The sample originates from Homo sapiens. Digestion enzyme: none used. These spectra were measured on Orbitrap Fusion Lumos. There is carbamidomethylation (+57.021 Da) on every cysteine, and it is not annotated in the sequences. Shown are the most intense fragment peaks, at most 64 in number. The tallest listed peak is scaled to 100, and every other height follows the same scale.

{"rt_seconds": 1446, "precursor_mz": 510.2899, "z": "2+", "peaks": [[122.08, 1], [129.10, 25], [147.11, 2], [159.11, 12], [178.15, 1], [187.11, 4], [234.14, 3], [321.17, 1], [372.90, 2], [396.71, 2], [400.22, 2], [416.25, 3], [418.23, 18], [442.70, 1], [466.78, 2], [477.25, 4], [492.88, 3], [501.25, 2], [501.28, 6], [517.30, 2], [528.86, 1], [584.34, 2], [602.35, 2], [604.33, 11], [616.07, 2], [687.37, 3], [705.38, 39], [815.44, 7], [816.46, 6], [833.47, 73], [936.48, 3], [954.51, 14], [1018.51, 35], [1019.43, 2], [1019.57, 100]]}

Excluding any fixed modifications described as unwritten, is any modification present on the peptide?
No modifications to list.

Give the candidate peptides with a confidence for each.
#1 SVKTSVPSSK | near certain, 99%

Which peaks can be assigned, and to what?
129.10: y(1)-H2O, 147.11: y(1), 159.11: a(2), 187.11: b(2), 234.14: y(2), 321.17: y(3), 400.22: y(4)-H2O, 416.25: b(4), 418.23: y(4), 466.78: y(9)++, 501.28: parent-H2O++, 517.30: y(5), 584.34: b(6)-H2O, 602.35: b(6), 604.33: y(6), 687.37: y(7)-H2O, 705.38: y(7), 833.47: y(8), 1019.57: parent

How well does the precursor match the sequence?
The error is -0.6 ppm relative to the theoretical m/z of 510.2902.

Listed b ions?
b2, b4 and b6.

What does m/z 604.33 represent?
m/z 604.33 is identified as y(6), representing the last 6 residues (SVPSSK), charge 1+.

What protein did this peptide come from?
Clathrin interactor 1 (CLINT1, Q14677), residues 312 to 321.